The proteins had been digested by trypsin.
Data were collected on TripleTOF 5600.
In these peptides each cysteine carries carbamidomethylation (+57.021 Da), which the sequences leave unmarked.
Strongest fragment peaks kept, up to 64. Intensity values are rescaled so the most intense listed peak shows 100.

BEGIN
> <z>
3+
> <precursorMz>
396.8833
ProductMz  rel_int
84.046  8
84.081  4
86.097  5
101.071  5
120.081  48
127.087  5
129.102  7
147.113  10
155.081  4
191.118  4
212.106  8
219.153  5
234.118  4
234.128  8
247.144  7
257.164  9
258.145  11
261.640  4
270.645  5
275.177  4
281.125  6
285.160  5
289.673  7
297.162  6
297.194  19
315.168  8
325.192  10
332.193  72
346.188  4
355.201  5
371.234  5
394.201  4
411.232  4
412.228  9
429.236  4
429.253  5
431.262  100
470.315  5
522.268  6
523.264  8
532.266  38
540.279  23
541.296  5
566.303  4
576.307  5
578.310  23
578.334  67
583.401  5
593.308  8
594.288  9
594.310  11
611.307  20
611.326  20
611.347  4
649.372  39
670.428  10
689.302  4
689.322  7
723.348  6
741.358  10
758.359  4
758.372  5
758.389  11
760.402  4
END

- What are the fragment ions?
  84.046 (Imm-Q-NH3); 84.081 (Imm-K-NH3); 86.097 (Imm-L/I); 101.071 (Imm-Q); 120.081 (Imm-F); 127.087 (a2); 129.102 (y1-H2O); 147.113 (y1); 155.081 (b2); 212.106 (b3); 247.144 (FV internal); 257.164 (y2-H2O); 258.145 (y2-NH3); 289.673 (y5++); 297.194 (a4); 315.168 (y3-NH3); 325.192 (b4); 332.193 (y3); 355.201 (PGLS internal); 394.201 (b5-H2O); 431.262 (y4); 522.268 (b6-H2O); 540.279 (b6); 566.303 (y11++); 578.334 (y5); 593.308 (b7-H2O); 594.288 (b7-NH3); 611.307 (b7); 649.372 (y6); 741.358 (b8-NH3); 758.389 (b8); 760.402 (y7-NH3)

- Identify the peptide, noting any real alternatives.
  GPGLSQAFVGQK
Confidence: confident
Lower-ranked matches: none found

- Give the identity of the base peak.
  The peak at m/z 431.262 belongs to y4, i.e. the last 4 residues (VGQK), charge 1+.

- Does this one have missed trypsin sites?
  Zero.

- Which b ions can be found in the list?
  b2, b3, b4, b6, b7 and b8.